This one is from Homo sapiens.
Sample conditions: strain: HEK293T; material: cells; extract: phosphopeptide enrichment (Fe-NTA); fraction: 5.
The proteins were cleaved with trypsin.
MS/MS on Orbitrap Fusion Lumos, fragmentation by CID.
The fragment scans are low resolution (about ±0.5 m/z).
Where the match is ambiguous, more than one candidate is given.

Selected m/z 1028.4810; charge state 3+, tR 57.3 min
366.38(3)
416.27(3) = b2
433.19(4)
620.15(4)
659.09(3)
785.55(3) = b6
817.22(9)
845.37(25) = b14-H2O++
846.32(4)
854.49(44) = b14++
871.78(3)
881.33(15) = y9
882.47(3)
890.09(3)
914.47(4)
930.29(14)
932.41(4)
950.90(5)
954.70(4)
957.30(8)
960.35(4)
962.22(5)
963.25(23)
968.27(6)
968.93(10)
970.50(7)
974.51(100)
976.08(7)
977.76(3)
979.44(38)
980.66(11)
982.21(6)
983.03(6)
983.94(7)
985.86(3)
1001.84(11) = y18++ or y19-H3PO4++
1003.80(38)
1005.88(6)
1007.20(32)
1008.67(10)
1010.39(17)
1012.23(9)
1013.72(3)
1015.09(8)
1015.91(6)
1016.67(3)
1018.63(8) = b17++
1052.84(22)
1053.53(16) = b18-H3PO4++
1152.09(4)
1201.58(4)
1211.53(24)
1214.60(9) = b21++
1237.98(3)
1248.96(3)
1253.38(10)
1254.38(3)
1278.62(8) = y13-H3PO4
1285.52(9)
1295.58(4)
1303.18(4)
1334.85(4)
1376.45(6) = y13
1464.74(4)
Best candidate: (tmt)-SVPQSGPTVRPQEDAWAS(ph)PGAYGM(ox)GGR
How sure: probable, 90%
Modifications: a TMT 6/10/11-plex tag on the N-terminus, phosphorylation on S18 and oxidation on M24 | Elemental formula: C126[13C]4H201N37[15N]O45PS | Monoisotopic mass: 3082.4171 Da | Precursor mass error: +1.3 ppm | Backbone bonds with an ion: 6 of 26 | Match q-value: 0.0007 | Measured neutral mass: 3082.421 Da | Order not fixed by the main ion series: S1-V2, P3-G6, P7-D14, A15-A17, P19-A21, Y22-R27